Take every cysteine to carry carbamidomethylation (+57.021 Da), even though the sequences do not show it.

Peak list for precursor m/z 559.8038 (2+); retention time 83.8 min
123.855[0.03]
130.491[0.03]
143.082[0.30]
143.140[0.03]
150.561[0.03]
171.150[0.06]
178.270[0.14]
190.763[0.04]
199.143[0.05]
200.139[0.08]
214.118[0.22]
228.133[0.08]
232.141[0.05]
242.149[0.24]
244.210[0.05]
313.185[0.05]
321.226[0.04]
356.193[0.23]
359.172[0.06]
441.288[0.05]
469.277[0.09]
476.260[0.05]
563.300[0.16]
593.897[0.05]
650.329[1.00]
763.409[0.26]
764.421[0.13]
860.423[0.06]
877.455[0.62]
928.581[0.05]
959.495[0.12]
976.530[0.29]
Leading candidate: [Carbamyl]-VVNISSMLGR
Certainty: 80%
Not ruled out: none
Annotated peaks: 232.14 y(2)+, 476.26 y(4)+, 563.30 y(5)+, 650.33 y(6)+, 763.41 y(7)+, 877.46 y(8)+, 976.53 y(9)+, 143.08 b(1)+, 242.15 b(2)+, 356.19 b(3)+, 469.28 b(4)+, 860.42 y(8)-NH3+, 959.50 y(9)-NH3+, 200.14 internal NI-CO, 214.12 internal VN, 228.13 internal NI

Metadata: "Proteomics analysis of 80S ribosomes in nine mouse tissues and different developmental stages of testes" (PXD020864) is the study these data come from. This one is from Mus musculus. Sample conditions: material: kidney; time: adult; extract: 80S ribosome (monosome) proteins. The proteins underwent trypsin digestion. Spectra were recorded on Orbitrap Fusion Lumos using HCD fragmentation.